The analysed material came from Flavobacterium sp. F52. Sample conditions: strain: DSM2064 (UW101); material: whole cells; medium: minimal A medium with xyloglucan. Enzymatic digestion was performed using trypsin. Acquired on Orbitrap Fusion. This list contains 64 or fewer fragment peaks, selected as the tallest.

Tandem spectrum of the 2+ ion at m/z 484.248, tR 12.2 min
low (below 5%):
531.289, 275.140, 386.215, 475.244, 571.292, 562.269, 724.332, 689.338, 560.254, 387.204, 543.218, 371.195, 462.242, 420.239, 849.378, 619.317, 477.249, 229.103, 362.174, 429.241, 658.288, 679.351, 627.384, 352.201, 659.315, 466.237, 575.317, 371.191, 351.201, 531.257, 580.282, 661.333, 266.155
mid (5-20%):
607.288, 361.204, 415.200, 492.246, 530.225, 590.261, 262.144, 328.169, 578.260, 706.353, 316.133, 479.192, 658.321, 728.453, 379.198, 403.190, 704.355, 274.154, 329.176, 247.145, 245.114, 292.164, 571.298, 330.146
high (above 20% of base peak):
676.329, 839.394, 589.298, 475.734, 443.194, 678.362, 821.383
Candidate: KYSPMVDK
Confidence: very high
Modified residues: none
Intensity explained: 75%
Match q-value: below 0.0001
Fragment annotation: y3 = 361.204, y4 = 492.246, y5 = 589.298, y6 = 676.329, y7 = 839.394, b2 = 292.164, b3 = 379.198, b5 = 607.288, b6 = 706.353, b7 = 821.383, y2-NH3 = 245.114, y5-H2O = 571.292, y6-H2O = 658.321, b2-H2O = 274.154, b2-NH3 = 275.140, b5-NH3 = 590.261, a3 = 351.201, a6 = 678.362, parent-H2O++ = 475.244, parent-NH3++ = 475.734, internal SPM = 316.133, internal PMV = 328.169, internal SPMV = 415.200, internal PMVD = 443.194, internal YSPM = 479.192